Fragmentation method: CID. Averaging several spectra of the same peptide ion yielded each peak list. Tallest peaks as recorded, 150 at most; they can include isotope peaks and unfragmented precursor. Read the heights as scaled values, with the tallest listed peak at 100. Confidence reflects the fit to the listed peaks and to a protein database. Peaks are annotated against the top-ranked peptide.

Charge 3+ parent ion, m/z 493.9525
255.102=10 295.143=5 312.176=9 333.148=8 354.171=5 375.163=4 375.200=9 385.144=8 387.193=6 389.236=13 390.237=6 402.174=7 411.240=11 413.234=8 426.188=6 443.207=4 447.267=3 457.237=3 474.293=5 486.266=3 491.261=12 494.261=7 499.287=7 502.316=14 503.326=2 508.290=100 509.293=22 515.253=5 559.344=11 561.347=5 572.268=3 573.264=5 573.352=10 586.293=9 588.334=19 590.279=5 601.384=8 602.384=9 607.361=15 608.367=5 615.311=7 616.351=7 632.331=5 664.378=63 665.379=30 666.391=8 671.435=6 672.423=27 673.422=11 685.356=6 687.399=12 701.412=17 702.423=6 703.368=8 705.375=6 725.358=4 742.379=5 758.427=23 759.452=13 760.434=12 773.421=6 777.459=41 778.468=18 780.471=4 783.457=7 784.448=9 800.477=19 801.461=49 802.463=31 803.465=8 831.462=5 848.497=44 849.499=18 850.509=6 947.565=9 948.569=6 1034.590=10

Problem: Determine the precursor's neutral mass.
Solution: 1478.836 Da = 3 × (m/z − 1.00728).

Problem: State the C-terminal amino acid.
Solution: R (arginine).

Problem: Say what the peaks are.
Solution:
| m/z | ion |
|---|---|
| 312.176 | y2 +HR |
| 411.240 | y3 +V |
| 508.290 | y4 +P |
| 607.361 | y5 +V |
| 664.378 | y6 +G |
| 777.459 | y7 +L |
| 389.236 | y7++ |
| 848.497 | y8 +A |
| 947.565 | y9 +V |
| 474.293 | y9++ |
| 1034.590 | y10 +S |
| 375.200 | b3 +IFN |
| 632.331 | b6 +ASV |
| 703.368 | b7 +A |
| 295.143 | y2-NH3 |
| 491.261 | y4-NH3 |
| 760.434 | y7-NH3 |
| 831.462 | y8-NH3 |
| 515.253 | b5-H2O |
| 615.311 | b6-NH3 |
| 685.356 | b7-H2O |
| 333.148 | int(FNA) |
| 509.293 | y4 13C |
| 608.367 | y5 13C |
| 665.379 | y6 13C |
| 666.391 | y6 13C2 |
| 778.468 | y7 13C |
| 849.499 | y8 13C |
| 850.509 | y8 13C2 |
| 948.569 | y9 13C |

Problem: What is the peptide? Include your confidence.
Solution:
1. IFNASVALGVPVHR, 99%

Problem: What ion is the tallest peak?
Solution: m/z: 508.290 | Ion: y4 | Description: the last 4 residues (PVHR), charge 1+

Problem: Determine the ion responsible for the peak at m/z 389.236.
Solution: The ion y7++ gives the peak at m/z 389.236; it corresponds to the last 7 residues (LGVPVHR), charge 2+.

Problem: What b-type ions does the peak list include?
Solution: b3, b6 and b7.

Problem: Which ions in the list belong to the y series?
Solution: y2, y3, y4, y5, y6, y7, y8, y9 and y10.